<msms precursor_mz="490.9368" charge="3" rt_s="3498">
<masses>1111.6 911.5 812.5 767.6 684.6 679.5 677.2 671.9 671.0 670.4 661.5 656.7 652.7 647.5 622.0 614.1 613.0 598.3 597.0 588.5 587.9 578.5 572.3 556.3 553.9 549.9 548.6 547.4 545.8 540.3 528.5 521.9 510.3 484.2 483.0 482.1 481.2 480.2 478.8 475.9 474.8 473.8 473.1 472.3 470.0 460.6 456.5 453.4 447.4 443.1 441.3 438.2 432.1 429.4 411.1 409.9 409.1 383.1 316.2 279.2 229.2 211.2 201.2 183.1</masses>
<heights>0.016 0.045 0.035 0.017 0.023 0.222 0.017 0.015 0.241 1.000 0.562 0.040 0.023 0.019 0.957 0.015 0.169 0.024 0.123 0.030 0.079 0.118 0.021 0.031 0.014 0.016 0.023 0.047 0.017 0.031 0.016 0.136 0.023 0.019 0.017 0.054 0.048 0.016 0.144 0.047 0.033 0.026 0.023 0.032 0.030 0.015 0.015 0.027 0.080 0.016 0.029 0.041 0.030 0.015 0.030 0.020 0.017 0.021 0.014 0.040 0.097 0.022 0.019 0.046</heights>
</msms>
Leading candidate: LDSIVNKGHDIFL
Confidence: 0.99
Alternatives: none found
Chemical formula: C67H107N17O20; Calculated mass: 1469.7878 Da; Backbone bonds with an ion: 8 of 12; Measured neutral mass: 1469.789 Da
Peak identities:
| m/z | ion |
|---|---|
| 211.2 | b2-H2O |
| 229.2 | b2 |
| 279.2 | y2 |
| 411.1 | b4-H2O |
| 447.4 | b12³⁺ or y12-H2O³⁺ |
| 472.3 | y8²⁺ |
| 510.3 | b5-H2O |
| 521.9 | y9²⁺ |
| 540.3 | b10²⁺ |
| 578.5 | y10²⁺ |
| 587.9 | b11-H2O²⁺ |
| 597.0 | b11²⁺ |
| 613.0 | y11-H2O²⁺ |
| 622.0 | y11²⁺ |
| 661.5 | b12-H2O²⁺ |
| 670.4 | b12²⁺ |
| 679.5 | y12²⁺ |

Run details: The sample material stems from Magallana gigas. Experimental condition: material: gill mitochondria. Peptides were generated by digestion with trypsin. Fragmentation by CID. The fragment scans are low resolution (about ±0.5 m/z).